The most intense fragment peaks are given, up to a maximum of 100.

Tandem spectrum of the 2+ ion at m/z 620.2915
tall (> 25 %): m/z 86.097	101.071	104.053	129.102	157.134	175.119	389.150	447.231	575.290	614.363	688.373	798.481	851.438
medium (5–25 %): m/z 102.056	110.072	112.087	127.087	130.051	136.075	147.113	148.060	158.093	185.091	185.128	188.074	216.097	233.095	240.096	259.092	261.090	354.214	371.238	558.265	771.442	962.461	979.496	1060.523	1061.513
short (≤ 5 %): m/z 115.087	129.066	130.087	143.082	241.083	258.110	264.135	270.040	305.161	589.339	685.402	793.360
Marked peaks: 175.119 [y1 +R], 447.231 [y4 +GQS], 575.290 [y5 +Q], 688.373 [y6 +I], 851.438 [y7 +Y], 979.496 [y8 +Q], 261.090 [b2 +ME], 389.150 [b3 +Q], 793.360 [b6 +YIQ], 158.093 [y1-NH3], 558.265 [y5-NH3], 962.461 [y8-NH3], 233.095 [a2], 216.097 [internal-QS], 240.096 [internal-EQ-H2O], 258.110 [internal-EQ], 86.097 [L/I immonium], 101.071 [Q immonium], 102.056 [E immonium], 104.053 [M immonium], 112.087 [R-NH3 immonium], 136.075 [Y immonium]
Possible identities:
* MEQYIQGQSR - 99%
Chemical formula: C51H82N16O18S
Monoisotopic mass: 1238.5714 Da
Bonds covered: 6 of 9
Precursor neutral mass: 1238.568 Da
Order not shown by the fragments: M1-E2, G7-S9

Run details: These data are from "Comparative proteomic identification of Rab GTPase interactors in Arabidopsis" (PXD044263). In terms of species, the sample is from Arabidopsis thaliana. Liquid-grown seedling roots treated with NAA; DTSSP crosslinking, microsome solubilisation in CHAPS, anti-GFP magnetic bead co-IP; short SDS-PAGE, in-gel trypsin digestion; C18 nanoLC 60 min gradient, Q Exactive HF, top-12 HCD. Enzymatic digestion was performed using trypsin.